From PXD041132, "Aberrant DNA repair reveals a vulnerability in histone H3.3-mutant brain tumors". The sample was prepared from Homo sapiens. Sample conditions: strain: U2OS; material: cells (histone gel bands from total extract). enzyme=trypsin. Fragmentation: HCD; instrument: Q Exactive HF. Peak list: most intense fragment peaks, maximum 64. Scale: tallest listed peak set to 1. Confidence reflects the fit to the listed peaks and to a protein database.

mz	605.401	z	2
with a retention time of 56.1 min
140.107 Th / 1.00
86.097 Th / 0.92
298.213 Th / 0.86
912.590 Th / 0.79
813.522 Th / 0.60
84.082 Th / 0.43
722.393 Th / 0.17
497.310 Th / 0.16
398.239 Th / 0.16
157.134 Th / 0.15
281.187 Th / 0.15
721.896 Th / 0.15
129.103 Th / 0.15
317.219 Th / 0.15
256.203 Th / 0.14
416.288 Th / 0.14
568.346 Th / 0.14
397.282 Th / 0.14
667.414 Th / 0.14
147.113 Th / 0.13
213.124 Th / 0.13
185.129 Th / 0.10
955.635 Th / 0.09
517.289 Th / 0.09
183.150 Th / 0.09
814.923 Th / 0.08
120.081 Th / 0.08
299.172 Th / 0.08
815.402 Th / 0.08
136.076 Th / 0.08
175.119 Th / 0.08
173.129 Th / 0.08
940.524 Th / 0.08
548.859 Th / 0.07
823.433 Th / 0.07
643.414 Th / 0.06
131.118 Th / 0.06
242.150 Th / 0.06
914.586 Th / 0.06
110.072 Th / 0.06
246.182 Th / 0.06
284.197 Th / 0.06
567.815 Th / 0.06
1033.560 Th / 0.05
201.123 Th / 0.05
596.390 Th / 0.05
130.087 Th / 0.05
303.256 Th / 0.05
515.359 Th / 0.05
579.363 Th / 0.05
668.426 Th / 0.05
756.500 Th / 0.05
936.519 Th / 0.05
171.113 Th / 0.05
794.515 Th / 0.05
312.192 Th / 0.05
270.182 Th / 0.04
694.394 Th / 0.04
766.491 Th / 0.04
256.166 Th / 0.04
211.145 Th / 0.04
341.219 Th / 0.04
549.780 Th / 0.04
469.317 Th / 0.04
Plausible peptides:
  LK[Propionyl]VGLQVVAVK, 0.90
Mods: propionylation on K2
Monoisotopic mass: 1208.7856 Da
Source protein: 60 kDa heat shock protein, mitochondrial (HSPD1, P10809)
Location: 291-301
Species: Homo sapiens
Peak annotations: 84.082 = imm. K-NH3; 86.097 = imm. L/I; 129.103 = y1-H2O+; 130.087 = y1-NH3+; 147.113 = y1+; 171.113 = int GL; 242.150 = int LQ; 246.182 = y2+; 270.182 = int VGL; 281.187 = b2-NH3+; 284.197 = b5++; 298.213 = b2+; 299.172 = int GLQ; 317.219 = y3+; 341.219 = int K[Propionyl]VG; 397.282 = b3+; 398.239 = int VGLQ; 416.288 = y4+; 515.359 = y5+; 548.859 = y10++; 643.414 = y6+; 756.500 = y7+; 794.515 = b7+; 813.522 = y8+; 912.590 = y9+